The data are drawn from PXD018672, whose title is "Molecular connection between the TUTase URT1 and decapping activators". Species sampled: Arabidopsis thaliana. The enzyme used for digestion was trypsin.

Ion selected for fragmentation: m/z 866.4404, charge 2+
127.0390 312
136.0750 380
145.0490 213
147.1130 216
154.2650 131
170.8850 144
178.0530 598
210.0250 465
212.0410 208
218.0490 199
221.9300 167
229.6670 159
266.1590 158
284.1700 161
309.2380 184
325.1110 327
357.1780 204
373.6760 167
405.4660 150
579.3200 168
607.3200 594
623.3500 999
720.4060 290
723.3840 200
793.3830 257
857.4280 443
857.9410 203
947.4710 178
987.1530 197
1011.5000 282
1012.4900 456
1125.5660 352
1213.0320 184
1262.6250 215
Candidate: IGDALHIGGGNKEGEHK
Probability: 90%
Calculated mass: 1730.8700 Da
Mass error: -2.2 ppm
Share of listed intensity explained: 35%
Bond coverage: 5 of 16
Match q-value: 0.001
Protein: Dehydrin HIRD11 (HIRD11, Q9SLJ2)
Location: 8-24
Taxon: Arabidopsis thaliana
Neutral mass: 1730.866 Da
Fragment assignments:
147.1130,y1+
266.1590,y2-H2O+
284.1700,y2+
357.1780,b4+
607.3200,b6+
720.4060,b7+
793.3830,b16++
857.4280,precursor-H2O++
857.9410,precursor-NH3++
1012.4900,y10+
1125.5660,y11+